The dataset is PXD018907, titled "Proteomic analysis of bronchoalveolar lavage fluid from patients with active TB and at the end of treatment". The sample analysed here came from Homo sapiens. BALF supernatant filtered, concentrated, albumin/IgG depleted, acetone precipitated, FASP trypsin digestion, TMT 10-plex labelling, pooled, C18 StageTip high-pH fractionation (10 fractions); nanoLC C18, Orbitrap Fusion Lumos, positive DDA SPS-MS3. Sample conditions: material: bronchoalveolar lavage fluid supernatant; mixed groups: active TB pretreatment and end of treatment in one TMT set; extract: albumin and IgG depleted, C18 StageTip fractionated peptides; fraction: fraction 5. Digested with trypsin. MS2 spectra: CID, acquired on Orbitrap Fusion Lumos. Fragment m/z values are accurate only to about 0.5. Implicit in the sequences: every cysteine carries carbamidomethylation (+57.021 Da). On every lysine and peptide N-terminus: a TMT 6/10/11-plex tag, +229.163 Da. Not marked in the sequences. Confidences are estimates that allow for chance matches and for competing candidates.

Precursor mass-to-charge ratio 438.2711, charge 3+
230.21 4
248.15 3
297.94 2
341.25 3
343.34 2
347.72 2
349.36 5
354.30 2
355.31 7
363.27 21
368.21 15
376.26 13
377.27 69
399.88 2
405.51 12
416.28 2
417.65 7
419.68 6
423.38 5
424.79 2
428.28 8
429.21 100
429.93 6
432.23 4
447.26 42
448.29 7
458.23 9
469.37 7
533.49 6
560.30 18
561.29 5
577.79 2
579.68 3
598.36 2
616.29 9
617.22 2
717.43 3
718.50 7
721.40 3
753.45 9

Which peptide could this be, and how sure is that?
- IDGTHIAK, probability 0.99

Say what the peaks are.
y4++ 349.36, b5-H2O++ 368.21, y1 376.26, b5++ 377.27, y5++ 399.88, y6++ 428.28, y2-H2O 429.21, y2 447.26, y2 isotope 448.29, b2 458.23, b7++ 469.37, y3 560.30, y3 isotope 561.29, b4 616.29, b4 isotope 617.22, b5 753.45

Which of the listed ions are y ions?
y1, y2, y3, y4, y5 and y6.

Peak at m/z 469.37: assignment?
For m/z 469.37, the assignment is b7++: the first 7 residues (IDGTHIA), charge 2+.